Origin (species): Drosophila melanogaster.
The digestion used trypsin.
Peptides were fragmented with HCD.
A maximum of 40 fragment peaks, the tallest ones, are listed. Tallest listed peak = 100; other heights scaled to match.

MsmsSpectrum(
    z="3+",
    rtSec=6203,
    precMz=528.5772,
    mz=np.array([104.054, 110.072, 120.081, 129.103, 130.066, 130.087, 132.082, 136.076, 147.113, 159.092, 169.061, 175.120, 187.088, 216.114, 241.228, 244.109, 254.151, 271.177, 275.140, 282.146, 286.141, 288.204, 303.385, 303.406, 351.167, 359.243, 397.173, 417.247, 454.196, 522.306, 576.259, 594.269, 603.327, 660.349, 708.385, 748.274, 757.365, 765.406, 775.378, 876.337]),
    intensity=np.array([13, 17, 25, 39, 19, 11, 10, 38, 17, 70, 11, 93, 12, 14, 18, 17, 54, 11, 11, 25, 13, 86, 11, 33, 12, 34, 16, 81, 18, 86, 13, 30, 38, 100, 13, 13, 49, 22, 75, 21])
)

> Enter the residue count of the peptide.
Length: 14 residues.

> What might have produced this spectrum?
GSN(deam)HYGMAGWYAIR [90%]

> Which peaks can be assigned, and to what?
y1 = 175.120, y2 = 288.204, y4 = 522.306, W immonium = 159.092, Y immonium = 136.076, y3 = 359.243, y6 = 765.406, b9 = 876.337, internal-GW = 244.109, H immonium = 110.072, internal-GW-CO = 216.114, y5 = 708.385, b7 = 748.274, M immonium = 104.054, y2-NH3 = 271.177

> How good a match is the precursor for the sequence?
Error in ppm: +7.0 (calculated m/z 528.5735).

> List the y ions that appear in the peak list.
y1, y2, y3, y4, y5 and y6.

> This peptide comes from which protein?
FI03684p (CG10512-RA, B5RIN9), residues 261 to 274; the same sequence is also encoded elsewhere (other genes: 2).

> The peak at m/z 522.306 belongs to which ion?
m/z 522.306 is identified as y4, representing the last 4 residues (YAIR), charge 1+.